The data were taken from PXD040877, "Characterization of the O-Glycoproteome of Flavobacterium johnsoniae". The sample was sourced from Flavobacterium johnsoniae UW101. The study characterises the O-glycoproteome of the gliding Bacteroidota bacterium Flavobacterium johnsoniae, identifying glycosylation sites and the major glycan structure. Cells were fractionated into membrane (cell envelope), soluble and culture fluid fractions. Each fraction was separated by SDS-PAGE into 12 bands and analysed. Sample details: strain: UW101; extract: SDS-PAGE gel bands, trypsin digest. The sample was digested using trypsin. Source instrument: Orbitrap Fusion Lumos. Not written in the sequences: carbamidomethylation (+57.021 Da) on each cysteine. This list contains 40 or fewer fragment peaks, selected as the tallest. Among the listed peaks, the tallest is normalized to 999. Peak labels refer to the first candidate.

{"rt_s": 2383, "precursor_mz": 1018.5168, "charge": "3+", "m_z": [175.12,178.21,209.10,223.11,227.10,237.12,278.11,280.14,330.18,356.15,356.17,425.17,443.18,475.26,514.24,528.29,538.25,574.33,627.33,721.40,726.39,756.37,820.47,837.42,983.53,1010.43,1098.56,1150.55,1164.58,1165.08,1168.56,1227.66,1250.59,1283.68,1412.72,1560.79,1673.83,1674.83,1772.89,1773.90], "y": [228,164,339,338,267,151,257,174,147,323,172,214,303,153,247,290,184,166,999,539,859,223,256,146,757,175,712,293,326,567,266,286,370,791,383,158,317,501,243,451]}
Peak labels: 175.12 [y1], 475.26 [y4], 574.33 [y5], 721.40 [y6], 820.47 [y7], 983.53 [y8], 1098.56 [y9], 1283.68 [y11], 1412.72 [y12], 1673.83 [y14], 837.42 [y14²⁺], 1772.89 [y15], 1164.58 [y20²⁺], 627.33 [b6], 726.39 [b7], 1168.56 [b11], 330.18 [b3-H2O], 1150.55 [b11-H2O], 209.10 [int(AH)], 227.10 [int(PE)], 280.14 [int(AHA)], 356.15 [int(PEE)], 356.17 [int(FAH)], 443.18 [int(PEES)], 1165.08 [y20²⁺+i], 1674.83 [y14+i], 1773.90 [y15+i]
Ranked matches:
1. ISFAHAVPEESIVNFEGKDYVFVQTAR - 0.99
Modifications: none
Backbone bonds with an ion: 14 of 26
Source protein: Efflux transporter, RND family, MFP subunit (Fjoh_4463, A5FBF0)
Residues: 315-341
Organism: Flavobacterium johnsoniae
Measured neutral mass: 3052.529 Da